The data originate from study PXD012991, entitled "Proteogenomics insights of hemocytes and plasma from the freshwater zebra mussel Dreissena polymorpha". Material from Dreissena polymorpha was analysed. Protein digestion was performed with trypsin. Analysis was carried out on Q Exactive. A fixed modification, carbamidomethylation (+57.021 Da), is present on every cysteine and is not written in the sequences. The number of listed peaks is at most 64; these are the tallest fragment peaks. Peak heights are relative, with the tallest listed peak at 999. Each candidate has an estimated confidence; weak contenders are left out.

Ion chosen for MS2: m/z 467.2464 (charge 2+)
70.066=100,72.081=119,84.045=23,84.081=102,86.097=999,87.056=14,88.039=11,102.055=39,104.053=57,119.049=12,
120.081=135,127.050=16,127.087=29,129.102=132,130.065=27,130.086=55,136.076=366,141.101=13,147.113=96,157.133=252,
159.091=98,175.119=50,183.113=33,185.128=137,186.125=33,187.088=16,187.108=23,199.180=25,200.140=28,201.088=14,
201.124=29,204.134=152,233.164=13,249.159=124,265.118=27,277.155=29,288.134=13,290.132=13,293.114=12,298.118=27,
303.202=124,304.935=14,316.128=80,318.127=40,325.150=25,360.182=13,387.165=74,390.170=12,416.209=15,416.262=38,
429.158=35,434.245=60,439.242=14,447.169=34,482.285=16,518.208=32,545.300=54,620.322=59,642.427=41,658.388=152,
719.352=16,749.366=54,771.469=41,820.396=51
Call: LAEWMVGK
Match probability: 0.99
Modifications: none
Calculated mass: 932.4790 Da
Precursor error: -0.8 ppm
Share of listed intensity explained: 66%
Cleavages seen: 7 of 7
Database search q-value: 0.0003
Precursor neutral mass: 932.478 Da
Residues whose order the peaks leave open: none
Interpreted peaks: 147.113 is y1; 204.134 is y2; 303.202 is y3; 434.245 is y4; 620.322 is y5; 749.366 is y6; 820.396 is y7; 185.128 is b2; 129.102 is y1-H2O; 130.086 is y1-NH3; 186.125 is y2-H2O; 187.108 is y2-NH3; 157.133 is a2; 201.088 is internal AE; 288.134 is internal EW-CO; 290.132 is internal WM-CO; 298.118 is internal EW-H2O; 316.128 is internal EW; 318.127 is internal WM; 387.165 is internal AEW; 429.158 is internal EWM-H2O; 447.169 is internal EWM; 518.208 is internal AEWM; 72.081 is V immonium; 84.045 is E-H2O immonium; 84.081 is K-NH3 immonium; 86.097 is L/I immonium; 102.055 is E immonium; 104.053 is M immonium; 159.091 is W immonium